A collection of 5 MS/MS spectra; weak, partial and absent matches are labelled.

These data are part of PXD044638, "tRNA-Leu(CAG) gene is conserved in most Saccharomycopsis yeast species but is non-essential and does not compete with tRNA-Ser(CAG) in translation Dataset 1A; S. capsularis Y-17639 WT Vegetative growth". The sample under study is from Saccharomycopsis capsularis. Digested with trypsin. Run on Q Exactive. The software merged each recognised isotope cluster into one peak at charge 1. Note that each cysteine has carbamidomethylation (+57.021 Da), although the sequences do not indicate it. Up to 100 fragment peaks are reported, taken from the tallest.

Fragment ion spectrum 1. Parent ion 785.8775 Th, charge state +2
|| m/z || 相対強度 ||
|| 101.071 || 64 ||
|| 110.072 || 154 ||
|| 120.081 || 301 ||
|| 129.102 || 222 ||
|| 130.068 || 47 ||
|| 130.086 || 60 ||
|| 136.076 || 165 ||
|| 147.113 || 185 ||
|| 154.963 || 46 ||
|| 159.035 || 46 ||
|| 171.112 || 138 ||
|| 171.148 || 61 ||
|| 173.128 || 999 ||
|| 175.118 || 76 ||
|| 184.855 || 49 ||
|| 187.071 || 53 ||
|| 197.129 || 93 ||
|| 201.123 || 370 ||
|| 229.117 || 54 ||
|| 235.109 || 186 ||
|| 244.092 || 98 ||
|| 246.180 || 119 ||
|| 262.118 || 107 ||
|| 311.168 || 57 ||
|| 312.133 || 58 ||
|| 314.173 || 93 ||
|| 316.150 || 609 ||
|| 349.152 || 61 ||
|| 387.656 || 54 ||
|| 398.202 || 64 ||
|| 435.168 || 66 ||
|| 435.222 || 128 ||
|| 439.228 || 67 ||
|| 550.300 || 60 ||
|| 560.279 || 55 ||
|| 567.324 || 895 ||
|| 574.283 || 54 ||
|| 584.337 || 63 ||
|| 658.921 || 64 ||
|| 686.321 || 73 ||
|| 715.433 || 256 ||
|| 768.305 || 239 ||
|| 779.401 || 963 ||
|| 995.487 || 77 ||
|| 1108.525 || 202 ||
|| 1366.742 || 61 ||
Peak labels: imm(Q) = 101.071, imm(F) = 120.081, y(1)-H2O = 129.102, y(1)-NH3 = 130.086, imm(Y) = 136.076, y(1) = 147.113, a(2) = 173.128, b(2) = 201.123, int LD = 229.117, int FN = 262.118, b(3) = 316.150, int FNS = 349.152, y(4)-NH3 = 550.300, y(4) = 567.324, y(6) = 779.401
ID: SLDFNSQPDYR[+14.0157]SK (confidence 85%); or another sequence or form (confidence 15%)
Mods: methylation on R11
Elemental formula: C68H103N19O24

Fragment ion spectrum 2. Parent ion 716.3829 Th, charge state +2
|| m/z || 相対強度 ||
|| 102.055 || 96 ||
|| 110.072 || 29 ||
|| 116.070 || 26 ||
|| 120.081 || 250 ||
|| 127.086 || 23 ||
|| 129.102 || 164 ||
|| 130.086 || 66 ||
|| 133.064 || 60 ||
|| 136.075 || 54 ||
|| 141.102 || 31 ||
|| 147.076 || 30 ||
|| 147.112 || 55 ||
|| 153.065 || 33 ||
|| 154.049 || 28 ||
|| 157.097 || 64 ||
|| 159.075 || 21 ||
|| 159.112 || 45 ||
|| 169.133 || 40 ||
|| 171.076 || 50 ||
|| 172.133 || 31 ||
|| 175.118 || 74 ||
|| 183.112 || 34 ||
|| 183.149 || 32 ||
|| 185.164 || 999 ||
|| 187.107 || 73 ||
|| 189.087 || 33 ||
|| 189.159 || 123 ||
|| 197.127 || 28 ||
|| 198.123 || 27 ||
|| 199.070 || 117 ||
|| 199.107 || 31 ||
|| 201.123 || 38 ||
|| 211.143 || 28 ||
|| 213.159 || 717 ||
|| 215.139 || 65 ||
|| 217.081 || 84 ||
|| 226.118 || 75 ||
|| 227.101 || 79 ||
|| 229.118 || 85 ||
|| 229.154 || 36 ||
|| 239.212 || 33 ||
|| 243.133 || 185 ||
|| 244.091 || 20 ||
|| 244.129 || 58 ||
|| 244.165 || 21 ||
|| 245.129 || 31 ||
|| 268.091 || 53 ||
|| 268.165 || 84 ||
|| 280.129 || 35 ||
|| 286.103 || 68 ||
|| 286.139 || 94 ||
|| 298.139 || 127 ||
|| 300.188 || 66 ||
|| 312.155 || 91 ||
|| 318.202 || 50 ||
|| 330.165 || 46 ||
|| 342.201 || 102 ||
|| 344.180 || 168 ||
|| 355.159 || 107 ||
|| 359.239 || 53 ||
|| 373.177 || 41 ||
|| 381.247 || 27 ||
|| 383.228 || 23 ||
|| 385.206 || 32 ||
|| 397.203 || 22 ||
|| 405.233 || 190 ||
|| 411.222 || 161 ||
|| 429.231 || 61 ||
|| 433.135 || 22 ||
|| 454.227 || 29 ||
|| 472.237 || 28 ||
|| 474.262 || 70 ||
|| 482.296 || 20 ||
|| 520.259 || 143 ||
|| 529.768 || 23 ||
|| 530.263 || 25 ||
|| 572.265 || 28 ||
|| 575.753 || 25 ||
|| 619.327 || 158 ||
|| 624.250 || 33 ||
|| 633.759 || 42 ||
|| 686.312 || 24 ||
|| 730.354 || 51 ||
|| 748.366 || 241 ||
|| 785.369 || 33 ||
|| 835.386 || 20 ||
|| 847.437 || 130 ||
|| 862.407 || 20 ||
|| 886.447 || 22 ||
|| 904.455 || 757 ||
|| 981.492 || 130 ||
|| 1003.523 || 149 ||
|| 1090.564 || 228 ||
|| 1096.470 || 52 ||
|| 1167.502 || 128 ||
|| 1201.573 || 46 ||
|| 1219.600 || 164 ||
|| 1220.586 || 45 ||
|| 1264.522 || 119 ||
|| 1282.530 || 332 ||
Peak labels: imm(E) = 102.055, y(1)-H2O = 129.102, y(1)-NH3 = 130.086, y(1) = 147.112, a(2) = 185.164, b(2) = 213.159, int SVG-H2O = 226.118, int SVG = 244.129, int LES-H2O = 312.155, int LES = 330.165, b(3) = 342.201, b(4)-H2O = 411.222, b(4) = 429.231, y(7) = 847.437, y(8)-H2O = 886.447, y(8) = 904.455, y(9) = 1003.523, y(10) = 1090.564, y(11) = 1219.600
ID: VLESVGIEID[+14.0157]SEK (confidence 40%); or VLESVGIE[+14.0157]IDSEK (confidence 25%); or VLESVGIEIDSE[+14.0157]K (confidence 25%)

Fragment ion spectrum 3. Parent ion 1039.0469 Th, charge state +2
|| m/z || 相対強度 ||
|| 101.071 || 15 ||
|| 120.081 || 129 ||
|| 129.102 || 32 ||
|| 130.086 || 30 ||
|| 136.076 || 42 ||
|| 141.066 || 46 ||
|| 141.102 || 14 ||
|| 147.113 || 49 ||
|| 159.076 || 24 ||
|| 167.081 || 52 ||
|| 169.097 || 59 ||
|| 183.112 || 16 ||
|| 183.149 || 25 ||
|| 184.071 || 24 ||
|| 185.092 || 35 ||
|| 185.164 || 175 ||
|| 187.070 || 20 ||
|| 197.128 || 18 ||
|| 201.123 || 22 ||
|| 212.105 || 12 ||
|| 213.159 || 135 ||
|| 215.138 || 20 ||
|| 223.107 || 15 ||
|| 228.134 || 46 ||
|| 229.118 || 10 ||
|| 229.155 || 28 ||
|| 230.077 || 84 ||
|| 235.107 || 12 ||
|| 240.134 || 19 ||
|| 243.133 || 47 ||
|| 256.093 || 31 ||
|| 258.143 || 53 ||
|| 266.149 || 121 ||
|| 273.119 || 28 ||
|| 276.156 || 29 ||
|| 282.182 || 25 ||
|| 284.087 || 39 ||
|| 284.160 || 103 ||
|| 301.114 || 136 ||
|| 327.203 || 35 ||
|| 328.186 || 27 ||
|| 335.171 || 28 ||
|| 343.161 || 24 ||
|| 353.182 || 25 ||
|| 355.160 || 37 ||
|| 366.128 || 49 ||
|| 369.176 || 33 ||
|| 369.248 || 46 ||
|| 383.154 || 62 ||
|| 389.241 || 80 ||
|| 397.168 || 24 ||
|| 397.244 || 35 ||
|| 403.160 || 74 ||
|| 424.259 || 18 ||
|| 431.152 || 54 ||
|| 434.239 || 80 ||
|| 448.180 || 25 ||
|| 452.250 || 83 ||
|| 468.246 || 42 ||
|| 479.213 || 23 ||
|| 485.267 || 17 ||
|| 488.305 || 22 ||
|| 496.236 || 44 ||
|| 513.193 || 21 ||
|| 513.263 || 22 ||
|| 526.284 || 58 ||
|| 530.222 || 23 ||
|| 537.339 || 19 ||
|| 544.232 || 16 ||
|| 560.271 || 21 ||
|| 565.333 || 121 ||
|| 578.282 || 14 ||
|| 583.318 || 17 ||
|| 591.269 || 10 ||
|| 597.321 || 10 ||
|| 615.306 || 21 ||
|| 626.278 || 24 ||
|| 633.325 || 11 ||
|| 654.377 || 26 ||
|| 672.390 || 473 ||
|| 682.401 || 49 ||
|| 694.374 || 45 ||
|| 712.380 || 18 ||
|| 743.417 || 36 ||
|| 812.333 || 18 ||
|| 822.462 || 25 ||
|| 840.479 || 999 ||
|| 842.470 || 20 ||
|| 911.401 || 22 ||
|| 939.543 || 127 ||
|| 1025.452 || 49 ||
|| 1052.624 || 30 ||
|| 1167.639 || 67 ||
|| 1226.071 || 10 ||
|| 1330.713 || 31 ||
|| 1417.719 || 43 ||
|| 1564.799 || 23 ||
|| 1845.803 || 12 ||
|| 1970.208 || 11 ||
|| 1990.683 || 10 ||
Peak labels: imm(F) = 120.081, y(1)-H2O = 129.102, y(1)-NH3 = 130.086, imm(Y) = 136.076, int PA-CO = 141.102, y(1) = 147.113, int PS-H2O = 167.081, int PA = 169.097, int PS = 185.092, a(2) = 185.164, int VP = 197.128, int LN[+0.9840]-CO = 201.123, b(2) = 213.159, int IE-CO = 215.138, int LN[+0.9840] = 229.118, int N[+0.9840]N = 230.077, int FS = 235.107, int IE = 243.133, y(2)-H2O = 258.143, int PAP = 266.149, y(2) = 276.156, int PSV = 284.160, int N[+0.9840]NA = 301.114, b(3) = 328.186, int LN[+0.9840]N = 343.161, int PAPS = 353.182, int SYD = 366.128, y(3) = 389.241, int PSVI = 397.244, int N[+0.9840]NAF = 448.180, int PAPSV = 452.250, int SYDL = 479.213, a(5) = 485.267, y(4) = 488.305, b(5)-NH3 = 496.236, int FSYD = 513.193, b(5) = 513.263, int PSVIE = 526.284, int PAPSVI = 565.333, y(6)-H2O = 654.377, y(6) = 672.390, y(7) = 743.417, y(8)-H2O = 822.462, y(8) = 840.479, y(9) = 939.543, b(9) = 1025.452, y(10) = 1052.624, y(11) = 1167.639, y(12) = 1330.713, y(14) = 1564.799
ID: VLN[+0.9840]NAFSYDLVPAPSVIEK (confidence 75%); or VLNN[+0.9840]AFSYDLVPAPSVIEK (confidence 25%)

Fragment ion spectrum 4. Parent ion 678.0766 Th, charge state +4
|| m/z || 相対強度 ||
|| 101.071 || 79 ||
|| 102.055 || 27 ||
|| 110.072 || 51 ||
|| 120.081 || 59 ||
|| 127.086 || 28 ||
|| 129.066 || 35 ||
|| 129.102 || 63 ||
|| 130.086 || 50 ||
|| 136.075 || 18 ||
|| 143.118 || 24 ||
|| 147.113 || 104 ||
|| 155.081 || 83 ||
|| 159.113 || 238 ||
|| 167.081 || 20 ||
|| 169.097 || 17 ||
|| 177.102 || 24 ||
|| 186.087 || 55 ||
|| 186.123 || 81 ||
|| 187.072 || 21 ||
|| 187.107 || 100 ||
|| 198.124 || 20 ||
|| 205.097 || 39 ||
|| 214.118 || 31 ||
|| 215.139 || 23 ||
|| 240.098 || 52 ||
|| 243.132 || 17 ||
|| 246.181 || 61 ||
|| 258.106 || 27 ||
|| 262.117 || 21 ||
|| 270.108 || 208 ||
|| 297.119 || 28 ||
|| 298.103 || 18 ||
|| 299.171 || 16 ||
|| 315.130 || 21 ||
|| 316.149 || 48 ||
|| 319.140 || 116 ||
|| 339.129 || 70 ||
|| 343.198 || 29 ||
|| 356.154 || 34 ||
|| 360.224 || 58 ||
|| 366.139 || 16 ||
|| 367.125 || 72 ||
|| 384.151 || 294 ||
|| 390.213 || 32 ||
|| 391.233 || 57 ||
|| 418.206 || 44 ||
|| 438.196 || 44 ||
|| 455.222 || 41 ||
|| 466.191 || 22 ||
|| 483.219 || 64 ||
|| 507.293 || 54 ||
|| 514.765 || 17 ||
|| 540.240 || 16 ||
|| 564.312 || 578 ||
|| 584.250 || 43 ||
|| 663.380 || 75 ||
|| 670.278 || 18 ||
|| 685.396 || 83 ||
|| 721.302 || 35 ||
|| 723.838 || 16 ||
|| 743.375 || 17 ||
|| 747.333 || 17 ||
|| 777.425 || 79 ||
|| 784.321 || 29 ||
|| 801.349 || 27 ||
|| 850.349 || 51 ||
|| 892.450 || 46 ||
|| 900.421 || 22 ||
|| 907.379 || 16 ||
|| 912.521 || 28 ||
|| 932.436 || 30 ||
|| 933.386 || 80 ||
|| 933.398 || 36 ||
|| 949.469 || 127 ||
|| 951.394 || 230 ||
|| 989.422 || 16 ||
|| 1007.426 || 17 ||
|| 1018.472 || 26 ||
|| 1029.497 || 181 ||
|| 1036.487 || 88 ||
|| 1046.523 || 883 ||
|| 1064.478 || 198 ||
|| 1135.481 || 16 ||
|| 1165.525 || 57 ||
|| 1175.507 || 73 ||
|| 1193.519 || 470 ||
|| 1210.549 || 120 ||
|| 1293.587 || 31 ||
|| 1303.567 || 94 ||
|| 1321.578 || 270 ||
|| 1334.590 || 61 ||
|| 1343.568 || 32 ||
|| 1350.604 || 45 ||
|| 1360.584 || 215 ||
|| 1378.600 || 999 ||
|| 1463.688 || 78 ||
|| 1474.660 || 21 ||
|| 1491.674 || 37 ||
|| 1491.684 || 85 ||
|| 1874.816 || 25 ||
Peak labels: imm(Q) = 101.071, imm(E) = 102.055, imm(H) = 110.072, imm(F) = 120.081, a(2) = 159.113, b(2)-H2O = 169.097, b(2) = 187.107, int PGD = 270.108, int EQG-H2O = 297.119, int EQG = 315.130, b(3) = 316.149, int GFN = 319.140, int PGDN = 384.151, int NVGF = 418.206, int PGDNV = 483.219, int PGDNVG = 540.240, b(5) = 584.250, b(6) = 721.302, b(7) = 850.349, b(8)-H2O = 933.386, b(8) = 951.394, a(9) = 1036.487, b(9) = 1064.478, a(10) = 1165.525, b(10)-H2O = 1175.507, b(10) = 1193.519, a(11) = 1293.587, b(11)-H2O = 1303.567, b(11) = 1321.578, a(12) = 1350.604, b(12)-H2O = 1360.584, b(12) = 1378.600
ID: SVEMHHETLEQGVPGDNVGFNVKSV (confidence 90%)
Mods: none
Elemental formula: C116H181N33O40S

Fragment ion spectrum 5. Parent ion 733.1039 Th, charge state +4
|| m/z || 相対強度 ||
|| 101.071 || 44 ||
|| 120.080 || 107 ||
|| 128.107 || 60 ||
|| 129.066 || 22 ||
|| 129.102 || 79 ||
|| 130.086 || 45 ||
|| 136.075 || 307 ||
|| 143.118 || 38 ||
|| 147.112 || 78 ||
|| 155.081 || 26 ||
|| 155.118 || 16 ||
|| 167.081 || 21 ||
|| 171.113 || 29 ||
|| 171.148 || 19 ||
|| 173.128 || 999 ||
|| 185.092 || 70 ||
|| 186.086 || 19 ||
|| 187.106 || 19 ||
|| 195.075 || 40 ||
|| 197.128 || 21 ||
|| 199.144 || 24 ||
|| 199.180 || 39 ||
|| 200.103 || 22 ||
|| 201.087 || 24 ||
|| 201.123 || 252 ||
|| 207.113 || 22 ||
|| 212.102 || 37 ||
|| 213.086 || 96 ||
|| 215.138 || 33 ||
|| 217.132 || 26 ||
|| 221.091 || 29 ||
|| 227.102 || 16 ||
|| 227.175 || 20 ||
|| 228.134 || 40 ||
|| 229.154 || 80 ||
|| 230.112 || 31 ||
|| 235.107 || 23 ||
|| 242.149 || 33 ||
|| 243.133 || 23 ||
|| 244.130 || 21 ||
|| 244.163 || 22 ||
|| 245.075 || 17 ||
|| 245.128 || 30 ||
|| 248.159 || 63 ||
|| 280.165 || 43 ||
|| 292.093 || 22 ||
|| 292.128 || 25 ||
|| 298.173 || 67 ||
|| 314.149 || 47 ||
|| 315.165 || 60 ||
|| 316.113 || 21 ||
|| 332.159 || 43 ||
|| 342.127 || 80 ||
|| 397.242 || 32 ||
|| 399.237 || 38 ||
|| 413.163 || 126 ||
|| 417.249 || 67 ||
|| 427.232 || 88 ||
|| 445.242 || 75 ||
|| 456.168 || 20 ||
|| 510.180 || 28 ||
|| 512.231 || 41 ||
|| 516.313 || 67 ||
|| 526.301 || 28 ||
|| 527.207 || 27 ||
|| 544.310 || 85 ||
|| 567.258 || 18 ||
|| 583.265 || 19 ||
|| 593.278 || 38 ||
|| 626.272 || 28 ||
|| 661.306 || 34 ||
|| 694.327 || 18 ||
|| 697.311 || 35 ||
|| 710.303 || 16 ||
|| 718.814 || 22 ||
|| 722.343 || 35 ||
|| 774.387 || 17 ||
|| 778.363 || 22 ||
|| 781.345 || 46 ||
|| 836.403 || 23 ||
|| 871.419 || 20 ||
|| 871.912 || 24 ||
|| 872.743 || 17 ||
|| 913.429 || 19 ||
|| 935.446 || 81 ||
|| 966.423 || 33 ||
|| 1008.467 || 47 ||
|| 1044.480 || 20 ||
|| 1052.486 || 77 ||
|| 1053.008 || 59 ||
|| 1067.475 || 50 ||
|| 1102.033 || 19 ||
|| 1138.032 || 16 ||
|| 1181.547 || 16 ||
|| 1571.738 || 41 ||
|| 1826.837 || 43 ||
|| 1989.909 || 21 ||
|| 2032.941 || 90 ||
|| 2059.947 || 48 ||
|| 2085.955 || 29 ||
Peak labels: no ion series assigned
ID: no peptide assigned